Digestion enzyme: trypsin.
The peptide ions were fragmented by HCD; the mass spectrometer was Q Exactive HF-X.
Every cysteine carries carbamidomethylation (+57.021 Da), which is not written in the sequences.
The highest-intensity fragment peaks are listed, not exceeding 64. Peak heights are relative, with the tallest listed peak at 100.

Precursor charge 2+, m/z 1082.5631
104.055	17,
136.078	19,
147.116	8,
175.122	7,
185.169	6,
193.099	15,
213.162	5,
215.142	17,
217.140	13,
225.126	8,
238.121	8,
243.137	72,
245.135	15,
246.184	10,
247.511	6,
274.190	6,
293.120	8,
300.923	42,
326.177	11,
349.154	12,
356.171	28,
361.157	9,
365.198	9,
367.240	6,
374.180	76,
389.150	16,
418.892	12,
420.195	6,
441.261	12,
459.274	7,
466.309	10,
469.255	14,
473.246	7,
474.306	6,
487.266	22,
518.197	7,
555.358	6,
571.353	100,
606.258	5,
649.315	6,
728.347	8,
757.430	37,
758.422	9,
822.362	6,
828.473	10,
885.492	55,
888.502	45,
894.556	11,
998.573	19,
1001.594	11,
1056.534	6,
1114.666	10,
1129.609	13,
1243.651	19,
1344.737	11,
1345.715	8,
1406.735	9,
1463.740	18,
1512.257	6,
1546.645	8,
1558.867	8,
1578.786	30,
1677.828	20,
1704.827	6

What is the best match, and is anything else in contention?
ELMIVDGYNMIGAWPDLVK, probability 99%

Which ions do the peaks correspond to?
y5: 571.353
b3: 374.180
b2: 243.137
y8: 885.492
y6: 757.430
y14: 1578.786
b3-18: 356.171
b4: 487.266
y15: 1677.828
y11: 1243.651
immonium Y: 136.078
y9: 998.573
y13: 1463.740
immonium M: 104.055
a2: 215.142
internal LM: 245.135
b4-18: 469.255
internal LM-28: 217.140
y10: 1129.609
internal PDL: 326.177
y7: 828.473
y2: 246.184
y12: 1406.735
y1: 147.116
b2-18: 225.126
internal IV-28: 185.169
y4: 474.306
internal IV: 213.162

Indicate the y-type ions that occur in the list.
y1, y2, y4, y5, y6, y7, y8, y9, y10, y11, y12, y13, y14 and y15.

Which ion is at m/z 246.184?
The peak at m/z 246.184 belongs to y2, i.e. the last 2 residues (VK), charge 1+.

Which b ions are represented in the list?
b2, b3 and b4.